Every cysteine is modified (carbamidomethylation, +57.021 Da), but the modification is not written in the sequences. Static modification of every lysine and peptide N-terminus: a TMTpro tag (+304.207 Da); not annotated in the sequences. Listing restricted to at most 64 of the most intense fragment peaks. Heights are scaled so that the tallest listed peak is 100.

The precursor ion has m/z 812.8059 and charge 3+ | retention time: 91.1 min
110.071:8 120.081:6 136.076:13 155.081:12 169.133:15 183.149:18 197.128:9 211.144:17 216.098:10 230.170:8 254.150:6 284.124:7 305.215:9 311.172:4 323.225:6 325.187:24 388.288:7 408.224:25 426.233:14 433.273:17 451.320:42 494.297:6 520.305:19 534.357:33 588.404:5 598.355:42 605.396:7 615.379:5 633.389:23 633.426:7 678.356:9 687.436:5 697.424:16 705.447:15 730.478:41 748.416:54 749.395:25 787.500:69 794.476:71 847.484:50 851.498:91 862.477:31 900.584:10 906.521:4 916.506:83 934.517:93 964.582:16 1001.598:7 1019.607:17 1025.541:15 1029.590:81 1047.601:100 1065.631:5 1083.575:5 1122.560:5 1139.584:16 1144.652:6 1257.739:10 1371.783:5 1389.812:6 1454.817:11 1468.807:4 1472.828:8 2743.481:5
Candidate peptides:
- QSIDVSLPLNTLGPVM(ox)K	0.99
PTMs: oxidation on M16; Molecular formula: C96[13C]14H188N22[15N]4O32S; Calculated mass: 2435.3955 Da; Bonds covered: 16 of 16; Organism: Rattus norvegicus; Cleavage: one end was not made by the enzyme; Residues the ladder does not order: none
Assigned peaks:
y1: 451.320
y2: 598.355
y3: 697.424
y4: 794.476
y5: 851.498
y6: 964.582
y7: 1065.631
y10: 1389.812
b1: 433.273
b2: 520.305
b3: 633.389
b4: 748.416
b5: 847.484
b6: 934.517
b7: 1047.601
b8: 1144.652
b9: 1257.739
b10: 1371.783
b11: 1472.828
y2-CH4SO: 534.357
y3-CH4SO: 633.426
y4-CH4SO: 730.478
y5-CH4SO: 787.500
y6-CH4SO: 900.584
b3-H2O: 615.379
b6-H2O: 916.506
b7-H2O: 1029.590
b11-H2O: 1454.817
a3: 605.396
a6: 906.521
a7: 1019.607
internal GP: 155.081
internal PV-CO: 169.133
internal LP-CO: 183.149
internal PV: 197.128
internal LP: 211.144
internal NT: 216.098
internal GPV: 254.150
internal PLN: 325.187
internal PLNT: 426.233
tag ion: 305.215

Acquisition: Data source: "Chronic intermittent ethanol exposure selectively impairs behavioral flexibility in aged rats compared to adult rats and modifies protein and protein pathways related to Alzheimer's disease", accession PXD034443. The sample was prepared from Rattus norvegicus. Recorded for this sample: material: hippocampus; time: young adult (8 weeks old at start); tmt mix: ethanol gavage and water gavage rats; fraction: 12. The protease used was trypsin. Measured on Q Exactive HF.